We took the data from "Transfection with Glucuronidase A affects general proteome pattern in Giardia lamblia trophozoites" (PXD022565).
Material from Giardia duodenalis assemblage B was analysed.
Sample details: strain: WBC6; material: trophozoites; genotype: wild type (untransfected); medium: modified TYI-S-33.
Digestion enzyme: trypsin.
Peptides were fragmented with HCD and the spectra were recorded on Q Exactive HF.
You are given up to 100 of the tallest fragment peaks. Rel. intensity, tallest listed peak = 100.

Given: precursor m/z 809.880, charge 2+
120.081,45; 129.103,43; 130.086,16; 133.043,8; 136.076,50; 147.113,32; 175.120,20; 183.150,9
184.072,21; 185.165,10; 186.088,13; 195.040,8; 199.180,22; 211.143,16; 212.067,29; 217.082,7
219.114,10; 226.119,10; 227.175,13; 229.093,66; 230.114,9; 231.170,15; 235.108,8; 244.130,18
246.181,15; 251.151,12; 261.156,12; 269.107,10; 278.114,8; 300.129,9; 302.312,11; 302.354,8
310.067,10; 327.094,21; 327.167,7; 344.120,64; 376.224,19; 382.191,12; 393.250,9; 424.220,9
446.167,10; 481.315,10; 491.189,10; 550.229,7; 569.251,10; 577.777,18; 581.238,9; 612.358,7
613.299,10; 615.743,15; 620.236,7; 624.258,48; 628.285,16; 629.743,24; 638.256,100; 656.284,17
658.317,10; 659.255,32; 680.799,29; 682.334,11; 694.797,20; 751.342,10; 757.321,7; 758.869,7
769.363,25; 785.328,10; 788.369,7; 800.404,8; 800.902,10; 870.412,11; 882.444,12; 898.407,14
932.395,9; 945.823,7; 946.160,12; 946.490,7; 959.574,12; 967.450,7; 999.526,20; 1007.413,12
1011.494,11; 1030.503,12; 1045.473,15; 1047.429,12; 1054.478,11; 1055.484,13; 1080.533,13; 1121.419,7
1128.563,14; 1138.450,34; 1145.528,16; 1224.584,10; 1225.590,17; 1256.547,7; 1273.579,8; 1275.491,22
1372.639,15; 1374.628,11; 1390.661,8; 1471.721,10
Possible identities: {"NNDFESGKDMHILV": "secure, 99%"}
Modified residues: none
Molecular formula: C69H107N19O24S
Share of listed intensity explained: 35%
Backbone bonds with an ion: 9 of 13
Protein match: SSU ribosomal protein S18P (QR46_4180, A0A132NPD0)
Taxon: Giardia duodenalis
Peptide ends: one end was not made by the enzyme
Residues whose order the peaks leave open: S6-D9
Annotated peaks:
immonium F	120.081
b2-NH3+	212.067
b2+	229.093
y2+	231.170
b3-NH3+	327.094
b3+	344.120
internal MHI	382.191
y4+	481.315
b4+	491.189
y5+	612.358
b5+	620.236
b11-NH3++	629.743
b11++	638.256
b12++	694.797
b13++	751.342
y9+	999.526
b9+	1007.413
b10-NH3+	1121.419
y10+	1128.563
b10+	1138.450
b11+	1275.491
y12-H2O+	1372.639
y12+	1390.661